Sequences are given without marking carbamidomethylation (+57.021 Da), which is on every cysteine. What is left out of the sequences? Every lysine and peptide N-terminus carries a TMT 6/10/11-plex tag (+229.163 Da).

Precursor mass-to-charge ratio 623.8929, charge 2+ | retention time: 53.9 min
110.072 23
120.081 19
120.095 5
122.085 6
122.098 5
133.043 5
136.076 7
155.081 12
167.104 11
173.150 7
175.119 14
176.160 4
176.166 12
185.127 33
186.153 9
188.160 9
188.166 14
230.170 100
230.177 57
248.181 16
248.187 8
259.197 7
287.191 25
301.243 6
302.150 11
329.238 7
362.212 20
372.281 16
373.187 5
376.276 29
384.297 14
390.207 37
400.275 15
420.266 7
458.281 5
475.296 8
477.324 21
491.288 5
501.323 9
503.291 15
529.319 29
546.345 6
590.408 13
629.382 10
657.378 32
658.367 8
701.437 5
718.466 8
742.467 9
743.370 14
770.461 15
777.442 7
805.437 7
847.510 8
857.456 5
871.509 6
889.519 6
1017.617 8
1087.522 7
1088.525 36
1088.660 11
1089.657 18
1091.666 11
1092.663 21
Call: GLEQLTK
How sure: 0.99
Modified residues: only the fixed ones
Molecular formula: C50[13C]8H101N11[15N]2O16
Monoisotopic mass: 1245.7698 Da
Explained intensity: 38%
Protein match: 1-phosphatidylinositol 4,5-bisphosphate phosphodiesterase beta-1 (PLCB1, Q9NQ66)
Order not fixed by the main ion series: none
Fragment matches: {"230.170": "cleaved tag", "259.197": "a1", "287.191": "b1", "372.281": "a2", "376.276": "y1", "400.275": "b2", "477.324": "y2", "501.323": "a3", "529.319": "b3", "590.408": "y3", "629.382": "a4", "657.378": "b4", "701.437": "y4-NH3", "718.466": "y4", "742.467": "a5", "770.461": "b5", "847.510": "y5", "871.509": "b6"}

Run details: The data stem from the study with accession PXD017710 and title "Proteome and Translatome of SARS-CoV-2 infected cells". Organism: Homo sapiens. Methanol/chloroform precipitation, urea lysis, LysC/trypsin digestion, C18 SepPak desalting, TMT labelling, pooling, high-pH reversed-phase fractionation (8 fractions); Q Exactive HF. The proteins had been digested by trypsin. For these measurements the instrument was Q Exactive HF and fragmentation was done by HCD.